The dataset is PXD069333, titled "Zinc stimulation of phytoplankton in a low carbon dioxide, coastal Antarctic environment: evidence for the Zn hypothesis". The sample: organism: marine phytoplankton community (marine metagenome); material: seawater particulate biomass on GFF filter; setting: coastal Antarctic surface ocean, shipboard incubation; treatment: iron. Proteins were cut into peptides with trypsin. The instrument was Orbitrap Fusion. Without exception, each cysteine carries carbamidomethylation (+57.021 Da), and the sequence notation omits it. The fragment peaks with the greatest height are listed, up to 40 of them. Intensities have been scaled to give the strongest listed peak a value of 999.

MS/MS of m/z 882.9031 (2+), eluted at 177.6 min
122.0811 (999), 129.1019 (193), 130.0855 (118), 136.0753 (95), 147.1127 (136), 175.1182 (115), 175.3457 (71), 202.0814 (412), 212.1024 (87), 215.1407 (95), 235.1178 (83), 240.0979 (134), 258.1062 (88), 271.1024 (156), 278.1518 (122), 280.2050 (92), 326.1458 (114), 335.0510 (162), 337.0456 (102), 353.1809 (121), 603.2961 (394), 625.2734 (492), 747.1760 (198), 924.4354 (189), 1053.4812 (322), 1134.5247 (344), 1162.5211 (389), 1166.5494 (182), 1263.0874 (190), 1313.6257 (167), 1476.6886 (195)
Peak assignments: 202.08: b2, 603.30: y5, 1162.52: b9, 1134.52: a9, 1053.48: y8, 1476.69: y11, 129.10: y1-H2O, 1166.55: y9, 1313.63: y10, 271.10: b3-H2O, 147.11: y1, 278.15: y2, 130.09: y1-NH3, 326.15: PNN internal, 136.08: immonium Y, 212.10: PN internal
Interpretation: NSSYFIEWIPNNMK with a sodium ion in place of a proton (+21.982 Da); the site is not settled
Assignment confidence: 0.90
Other contenders: none close